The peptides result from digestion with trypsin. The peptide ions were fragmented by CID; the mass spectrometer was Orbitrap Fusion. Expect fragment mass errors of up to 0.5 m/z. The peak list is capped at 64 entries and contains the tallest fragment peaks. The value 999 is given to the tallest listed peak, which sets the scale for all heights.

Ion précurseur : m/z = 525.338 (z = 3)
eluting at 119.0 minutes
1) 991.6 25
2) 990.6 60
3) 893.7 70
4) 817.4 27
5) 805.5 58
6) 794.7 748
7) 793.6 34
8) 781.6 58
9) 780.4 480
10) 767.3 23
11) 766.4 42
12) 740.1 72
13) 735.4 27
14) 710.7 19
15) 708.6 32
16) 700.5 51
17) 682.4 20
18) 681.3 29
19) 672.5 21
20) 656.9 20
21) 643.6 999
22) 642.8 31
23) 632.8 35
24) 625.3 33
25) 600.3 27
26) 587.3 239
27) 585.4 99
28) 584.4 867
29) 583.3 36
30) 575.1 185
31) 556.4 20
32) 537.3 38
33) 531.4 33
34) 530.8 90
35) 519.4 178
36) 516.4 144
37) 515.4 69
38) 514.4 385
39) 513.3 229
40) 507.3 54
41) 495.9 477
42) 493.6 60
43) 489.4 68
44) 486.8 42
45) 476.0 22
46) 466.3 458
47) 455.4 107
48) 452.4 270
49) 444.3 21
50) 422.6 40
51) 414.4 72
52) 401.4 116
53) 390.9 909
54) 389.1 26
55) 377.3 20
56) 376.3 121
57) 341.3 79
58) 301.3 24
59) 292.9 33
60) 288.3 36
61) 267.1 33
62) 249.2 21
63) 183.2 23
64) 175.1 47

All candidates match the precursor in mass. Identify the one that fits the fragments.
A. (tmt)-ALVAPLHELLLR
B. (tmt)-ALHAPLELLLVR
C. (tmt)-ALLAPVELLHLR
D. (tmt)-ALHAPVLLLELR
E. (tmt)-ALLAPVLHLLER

A. Matched ions (b and y): 21 for A, 5 for B, 9 for C, 8 for D and 8 for E.

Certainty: secure
Peaks accounted for:
mz,ion
643.6,y5+
390.9,y6++
584.4,b4+
794.7,b6+
780.4,y6+
495.9,y8++
466.3,b7++
514.4,y4+
587.3,b9++
513.3,b3+
519.4,precursor-H2O+++
401.4,y3+
585.4,b4+ M+1
530.8,b8++
414.4,b2+
893.7,y7+
515.4,y4+ M+1
990.6,y8+
781.6,y6+ M+1
700.5,b11++
175.1,y1+
288.3,y2+
991.6,y8+ M+1
301.3,b1+